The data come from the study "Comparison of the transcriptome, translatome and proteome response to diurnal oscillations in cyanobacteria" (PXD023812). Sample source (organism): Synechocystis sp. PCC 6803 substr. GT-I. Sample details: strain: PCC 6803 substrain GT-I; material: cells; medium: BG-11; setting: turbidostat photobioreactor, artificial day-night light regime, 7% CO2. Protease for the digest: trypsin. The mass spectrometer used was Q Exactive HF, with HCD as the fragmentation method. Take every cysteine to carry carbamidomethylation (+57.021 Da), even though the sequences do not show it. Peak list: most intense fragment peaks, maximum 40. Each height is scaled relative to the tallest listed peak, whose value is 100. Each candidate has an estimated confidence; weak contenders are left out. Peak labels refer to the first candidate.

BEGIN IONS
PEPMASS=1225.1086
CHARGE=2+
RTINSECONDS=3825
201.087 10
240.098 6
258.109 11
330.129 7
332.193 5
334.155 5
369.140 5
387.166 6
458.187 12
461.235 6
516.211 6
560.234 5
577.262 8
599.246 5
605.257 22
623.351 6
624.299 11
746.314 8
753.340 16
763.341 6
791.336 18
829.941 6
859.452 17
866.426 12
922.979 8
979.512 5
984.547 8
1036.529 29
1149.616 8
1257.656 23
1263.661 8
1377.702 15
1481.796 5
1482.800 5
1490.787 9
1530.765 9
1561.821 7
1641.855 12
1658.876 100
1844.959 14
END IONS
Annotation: 201.087 -> b2; 240.098 -> int EQ-18; 258.109 -> int EQ; 330.129 -> b3; 332.193 -> y3; 334.155 -> int FW; 458.187 -> b4; 461.235 -> y4; 577.262 -> a5; 605.257 -> b5; 623.351 -> int PALNNI; 624.299 -> y5; 753.340 -> y6; 763.341 -> a6; 791.336 -> b6; 829.941 -> y15^2; 866.426 -> y7; 922.979 -> y16^2; 979.512 -> y8; 1036.529 -> y9; 1149.616 -> y10; 1263.661 -> y11; 1377.702 -> y12; 1490.787 -> y13; 1561.821 -> y14; 1641.855 -> y15-17; 1658.876 -> y15; 1844.959 -> y16
First choice: AEEQFWPALNNIGLIEYEQGK (firm, 99%)
Elemental formula: C112H165N27O35
Explained intensity: 79%
Backbone bonds with an ion: 17 of 20
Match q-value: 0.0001
Protein match: Sll0837 protein (sll0837, P73762)
Organism: Synechocystis sp.